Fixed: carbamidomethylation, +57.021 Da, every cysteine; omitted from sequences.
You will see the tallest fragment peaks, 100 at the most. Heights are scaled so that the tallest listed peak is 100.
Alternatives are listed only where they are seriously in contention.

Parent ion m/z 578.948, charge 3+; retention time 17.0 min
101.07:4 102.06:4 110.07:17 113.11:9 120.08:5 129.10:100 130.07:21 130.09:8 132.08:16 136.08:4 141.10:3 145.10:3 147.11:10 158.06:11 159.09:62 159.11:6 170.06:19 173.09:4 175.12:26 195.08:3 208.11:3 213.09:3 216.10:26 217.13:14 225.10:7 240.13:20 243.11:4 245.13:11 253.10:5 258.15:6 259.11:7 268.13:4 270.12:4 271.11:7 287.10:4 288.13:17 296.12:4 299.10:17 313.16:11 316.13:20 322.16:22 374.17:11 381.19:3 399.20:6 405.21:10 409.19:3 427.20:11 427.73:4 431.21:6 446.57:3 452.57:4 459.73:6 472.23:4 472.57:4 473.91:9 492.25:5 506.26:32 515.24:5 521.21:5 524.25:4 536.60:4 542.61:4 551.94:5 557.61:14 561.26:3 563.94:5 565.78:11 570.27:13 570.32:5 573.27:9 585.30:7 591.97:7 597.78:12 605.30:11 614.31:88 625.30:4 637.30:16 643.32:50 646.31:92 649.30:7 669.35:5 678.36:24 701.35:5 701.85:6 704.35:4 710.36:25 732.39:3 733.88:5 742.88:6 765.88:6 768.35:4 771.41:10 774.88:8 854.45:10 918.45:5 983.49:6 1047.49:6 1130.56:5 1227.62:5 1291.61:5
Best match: WEKPFEM[+15.9949]KHTTER, probability 0.99
Modifications: oxidation on M7 | Molecular formula: C77H115N21O23S | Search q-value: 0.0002 | Organism: Bos taurus | Neutral mass: 1733.822 Da
Peak identities:
- 102.06: imm(E)
- 110.07: imm(H)
- 120.08: imm(F)
- 159.09: imm(W)
- 175.12: y1
- 217.13: int PF-CO
- 240.13: int EK-H2O
- 245.13: int PF
- 258.15: int EK
- 288.13: a2
- 313.16: y5-H2O++
- 316.13: b2
- 322.16: y5++
- 374.17: int PFE
- 405.21: y3
- 427.20: b3-NH3
- 427.73: y7-CH4SO++
- 431.21: y10+++
- 459.73: y7++
- 473.91: y11+++
- 492.25: y8-CH4SO++
- 506.26: y4
- 515.24: y8-H2O++
- 521.21: int PFEM[+15.9949]
- 524.25: y8++
- 557.61: precursor-CH4SO+++
- 565.78: y9-CH4SO++
- 573.27: precursor-NH3+++
- 597.78: y9++
- 614.31: y10-CH4SO++
- 625.30: y5-H2O
- 637.30: y10-H2O++
- 643.32: y5
- 646.31: y10++
- 649.30: int PFEM[+15.9949]K
- 678.36: y11-CH4SO++
- 701.35: y11-H2O++
- 701.85: y11-H2O++ M+1
- 710.36: y11++
- 742.88: y12-CH4SO++
- 765.88: y12-H2O++
- 771.41: y6
- 774.88: y12++
- 854.45: y7-CH4SO
- 918.45: y7
- 983.49: y8-CH4SO
- 1047.49: y8
- 1130.56: y9-CH4SO
- 1227.62: y10-CH4SO
- 1291.61: y10

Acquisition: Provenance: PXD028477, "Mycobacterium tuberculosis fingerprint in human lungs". The study's record names Homo sapiens and Mycobacterium tuberculosis H37Rv. Sample details: material: exhaled breath condensate; extract: total protein, trypsin digest. Peptides were generated by digestion with trypsin. Note that the instrument was Q Exactive HF-X.